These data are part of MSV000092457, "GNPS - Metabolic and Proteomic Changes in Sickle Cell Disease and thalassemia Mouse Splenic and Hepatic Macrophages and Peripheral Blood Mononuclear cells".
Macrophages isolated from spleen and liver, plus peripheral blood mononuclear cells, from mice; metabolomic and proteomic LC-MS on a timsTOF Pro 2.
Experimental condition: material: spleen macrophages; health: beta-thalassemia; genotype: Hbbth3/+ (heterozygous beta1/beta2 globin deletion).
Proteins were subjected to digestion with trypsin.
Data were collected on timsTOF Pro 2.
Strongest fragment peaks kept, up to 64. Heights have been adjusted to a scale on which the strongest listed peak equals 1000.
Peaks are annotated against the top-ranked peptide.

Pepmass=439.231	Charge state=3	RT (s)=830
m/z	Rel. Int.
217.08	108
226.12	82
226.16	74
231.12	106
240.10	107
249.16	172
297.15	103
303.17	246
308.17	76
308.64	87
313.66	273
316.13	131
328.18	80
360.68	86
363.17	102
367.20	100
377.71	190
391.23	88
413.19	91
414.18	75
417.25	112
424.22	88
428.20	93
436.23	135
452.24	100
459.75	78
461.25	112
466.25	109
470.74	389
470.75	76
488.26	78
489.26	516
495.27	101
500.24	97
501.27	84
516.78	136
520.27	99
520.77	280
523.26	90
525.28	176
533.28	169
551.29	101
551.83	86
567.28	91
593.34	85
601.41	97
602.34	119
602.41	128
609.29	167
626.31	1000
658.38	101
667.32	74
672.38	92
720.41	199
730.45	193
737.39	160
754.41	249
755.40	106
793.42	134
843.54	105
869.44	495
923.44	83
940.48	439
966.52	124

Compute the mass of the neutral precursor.
Neutral mass: 1314.671 Da; formula: (m/z − 1.00728) × 3.

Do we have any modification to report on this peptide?
No, nothing to report.

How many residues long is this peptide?
Residue count: 10.

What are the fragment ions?
249.16 (a2), 303.17 (y2), 313.66 (y4++), 377.71 (y5++), 452.24 (int. KHW), 470.74 (y7++), 489.26 (y3), 520.27 (y8++), 609.29 (y4-NH3), 626.31 (y4), 672.38 (b6-H2O), 737.39 (y5-NH3), 754.41 (y5), 869.44 (y6), 923.44 (y7-NH3), 940.48 (y7)

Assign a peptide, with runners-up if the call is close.
YLVADKHWQR (confidence 99%)

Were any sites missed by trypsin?
1: after K6.

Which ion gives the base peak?
The ion at m/z 626.31 is y4, corresponding to the last 4 residues (HWQR), charge 1+.

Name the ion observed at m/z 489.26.
m/z 489.26 corresponds to y3, i.e. the last 3 residues (WQR), charge 1+.

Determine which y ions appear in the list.
y2, y3, y4, y5, y6, y7 and y8.